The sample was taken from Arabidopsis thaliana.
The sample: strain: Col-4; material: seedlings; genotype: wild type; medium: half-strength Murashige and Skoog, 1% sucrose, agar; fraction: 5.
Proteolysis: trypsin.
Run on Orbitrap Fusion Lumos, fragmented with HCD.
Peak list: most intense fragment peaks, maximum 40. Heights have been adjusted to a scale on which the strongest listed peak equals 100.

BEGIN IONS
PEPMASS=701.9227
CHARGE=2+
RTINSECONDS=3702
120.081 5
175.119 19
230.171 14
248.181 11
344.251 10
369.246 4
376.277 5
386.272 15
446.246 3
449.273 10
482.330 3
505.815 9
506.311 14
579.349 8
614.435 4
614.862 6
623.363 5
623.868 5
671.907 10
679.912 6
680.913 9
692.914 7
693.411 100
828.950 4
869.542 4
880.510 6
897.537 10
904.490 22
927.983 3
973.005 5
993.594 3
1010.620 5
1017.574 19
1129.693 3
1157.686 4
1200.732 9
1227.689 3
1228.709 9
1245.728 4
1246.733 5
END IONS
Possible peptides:
  [+229.1629]-RIPTAELFAR 0.99
Molecular formula: C61[13C]4H108N17[15N]O16
Precursor error: +0.9 ppm
Explained intensity: 72%
Measured neutral mass: 1401.831 Da
Residues the ladder does not order: P3-E6
Identified fragments: 693.41 is precursor-NH3++; 904.49 is y8+; 175.12 is y1+; 1017.57 is y9+; 386.27 is b1+; 230.17 is whole tag; 506.31 is y4+; 897.54 is b6+; 449.27 is b6++; 505.82 is b7++; 579.35 is b8++; 692.91 is precursor-H2O++; 614.86 is b9++; 880.51 is b6-NH3+; 1010.62 is b7+; 120.08 is imm. F; 1157.69 is b8+; 869.54 is a6+; 482.33 is b2-NH3+; 993.59 is b7-NH3+; 1129.69 is a8+